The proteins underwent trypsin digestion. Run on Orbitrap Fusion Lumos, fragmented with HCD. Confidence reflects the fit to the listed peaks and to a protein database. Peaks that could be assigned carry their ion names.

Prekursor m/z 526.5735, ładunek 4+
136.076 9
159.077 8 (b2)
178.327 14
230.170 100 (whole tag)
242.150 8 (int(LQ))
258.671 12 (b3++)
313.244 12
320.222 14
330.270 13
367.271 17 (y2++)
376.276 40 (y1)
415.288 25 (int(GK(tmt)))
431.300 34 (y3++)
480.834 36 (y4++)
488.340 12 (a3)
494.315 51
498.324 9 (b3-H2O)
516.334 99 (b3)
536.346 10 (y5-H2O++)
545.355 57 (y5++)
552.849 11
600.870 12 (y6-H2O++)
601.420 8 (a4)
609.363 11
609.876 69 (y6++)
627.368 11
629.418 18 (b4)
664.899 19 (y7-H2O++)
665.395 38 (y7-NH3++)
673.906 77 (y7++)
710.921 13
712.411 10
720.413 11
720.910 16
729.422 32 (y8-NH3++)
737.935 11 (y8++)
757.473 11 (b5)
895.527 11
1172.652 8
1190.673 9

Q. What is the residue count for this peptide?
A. The peptide has 12 residues.

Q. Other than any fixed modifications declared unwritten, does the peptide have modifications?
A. Yes (a TMT 6/10/11-plex tag on K3, a TMT 6/10/11-plex tag on K11 and a TMT 6/10/11-plex tag on K12).

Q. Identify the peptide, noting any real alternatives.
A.
1) TGK(tmt)LQQEEVQK(tmt)K(tmt), 0.99